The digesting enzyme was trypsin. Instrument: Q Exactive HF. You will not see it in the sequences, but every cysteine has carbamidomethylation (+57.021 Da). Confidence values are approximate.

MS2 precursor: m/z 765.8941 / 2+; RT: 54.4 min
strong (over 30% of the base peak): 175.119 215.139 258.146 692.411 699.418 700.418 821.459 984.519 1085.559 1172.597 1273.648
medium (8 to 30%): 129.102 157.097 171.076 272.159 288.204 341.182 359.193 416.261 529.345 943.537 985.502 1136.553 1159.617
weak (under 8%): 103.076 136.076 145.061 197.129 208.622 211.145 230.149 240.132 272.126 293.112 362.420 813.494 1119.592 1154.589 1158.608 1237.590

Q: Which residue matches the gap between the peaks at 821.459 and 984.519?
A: The match is tyrosine (Y): gap 163.060, residue mass 163.063.

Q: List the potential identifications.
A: SGITSTYEYLQLR
How sure: almost certain

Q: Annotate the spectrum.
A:
| m/z | ion |
|---|---|
| 136.076 | imm(Y) |
| 145.061 | b2 |
| 175.119 | y1 |
| 197.129 | internal IT-H2O |
| 215.139 | internal IT |
| 230.149 | a3 |
| 240.132 | b3-H2O |
| 258.146 | b3 |
| 272.159 | internal GIT |
| 288.204 | y2 |
| 293.112 | internal YE |
| 341.182 | b4-H2O |
| 359.193 | b4 |
| 416.261 | y3 |
| 529.345 | y4 |
| 692.411 | y5 |
| 821.459 | y6 |
| 984.519 | y7 |
| 1085.559 | y8 |
| 1154.589 | y9-H2O |
| 1172.597 | y9 |
| 1273.648 | y10 |

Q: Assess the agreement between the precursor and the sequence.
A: The m/z calculates to 765.8936, so the error is +0.7 ppm.

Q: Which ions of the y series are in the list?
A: y1, y2, y3, y4, y5, y6, y7, y8, y9 and y10.

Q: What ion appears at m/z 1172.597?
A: The identity of the m/z 1172.597 peak is y9: the last 9 residues (STYEYLQLR), charge 1+.